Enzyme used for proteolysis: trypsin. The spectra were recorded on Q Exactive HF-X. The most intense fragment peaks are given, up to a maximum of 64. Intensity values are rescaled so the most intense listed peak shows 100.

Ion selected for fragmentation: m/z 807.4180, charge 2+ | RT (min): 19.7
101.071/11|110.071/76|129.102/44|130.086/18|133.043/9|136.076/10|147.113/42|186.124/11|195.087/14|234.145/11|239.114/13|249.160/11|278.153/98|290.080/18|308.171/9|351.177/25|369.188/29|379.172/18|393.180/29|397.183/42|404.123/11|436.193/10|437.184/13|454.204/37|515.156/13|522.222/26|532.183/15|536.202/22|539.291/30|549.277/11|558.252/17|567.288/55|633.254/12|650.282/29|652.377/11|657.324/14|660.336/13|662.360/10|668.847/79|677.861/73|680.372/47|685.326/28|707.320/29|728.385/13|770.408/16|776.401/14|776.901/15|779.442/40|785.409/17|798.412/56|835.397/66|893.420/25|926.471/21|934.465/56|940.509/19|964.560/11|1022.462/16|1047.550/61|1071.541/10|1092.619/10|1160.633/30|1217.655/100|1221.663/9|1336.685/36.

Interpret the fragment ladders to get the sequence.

The precursor sits at m/z 807.4180 with charge 2+, so the neutral mass is 1612.821 Da.

The y ladder begins at 19.018 (water plus a proton) and is read from the C-terminus:
y1 147.113: +128.095 = K
y2 278.153: +131.040 = M
y3 393.180: +115.027 = D
y4 522.222: +129.042 = E
y5 650.282: +128.060 = Q
y6 835.397: +185.115 = K(+57.02)
y7 934.465: +99.068 = V
y8 1047.550: +113.085 = L/I
y9 1160.633: +113.083 = L/I
y10 1217.655: +57.022 = G
From: last y ion; to: whole peptide (MH+); difference: 396.17 = a stretch that the mass alone does not identify

b series | from N-terminus | start H+ (1.007):
b ion 397.183: +396.176 = a stretch that the mass alone does not identify
b ion 454.204: +57.021 = G
b ion 567.288: +113.084 = L/I
b ion 680.372: +113.084 = L/I
b ion 779.442: +99.070 = V
b ion 964.560: +185.118 = K(+57.02)
b ion 1092.619: +128.059 = Q
b ion 1221.663: +129.044 = E
b ion 1336.685: +115.022 = D
(MH+ - H2O) less the final b ion: 259.13 = a gap that may be K + M (this step gives no order)

From these steps alone: (396.176 Da)GLLVK[Carbamidomethyl]QEDMK. L stands for leucine or isoleucine, which have the same mass.

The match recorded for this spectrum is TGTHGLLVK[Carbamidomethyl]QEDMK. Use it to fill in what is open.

TGTH weighs 396.176, for the gap of 396.176.
Peptide mass: 1612.824 Da (calculated).

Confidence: 90%
Fragment matches: y1 (147.113) | y2 (278.153) | y3 (393.180) | y4 (522.222) | y5 (650.282) | y6 (835.397) | y7 (934.465) | y8 (1047.550) | y9 (1160.633) | y10 (1217.655) | y11++ (677.861) | y12++ (728.385) | b4 (397.183) | b5 (454.204) | b6 (567.288) | b7 (680.372) | b8 (779.442) | b9 (964.560) | b10 (1092.619) | b11 (1221.663) | b12 (1336.685) | b12++ (668.847) | y1-H2O (129.102) | y1-NH3 (130.086) | y5-NH3 (633.254) | b4-H2O (379.172) | b5-H2O (436.193) | b6-H2O (549.277) | b7-H2O (662.360) | b12-NH3++ (660.336) | a4 (369.188) | a6 (539.291) | a7 (652.377) | parent-H2O++ (798.412) | HG internal (195.087) | TH internal (239.114) | HGL internal (308.171) | K[Carbamidomethyl]QED internal (558.252) | Q immonium (101.071) | H immonium (110.071)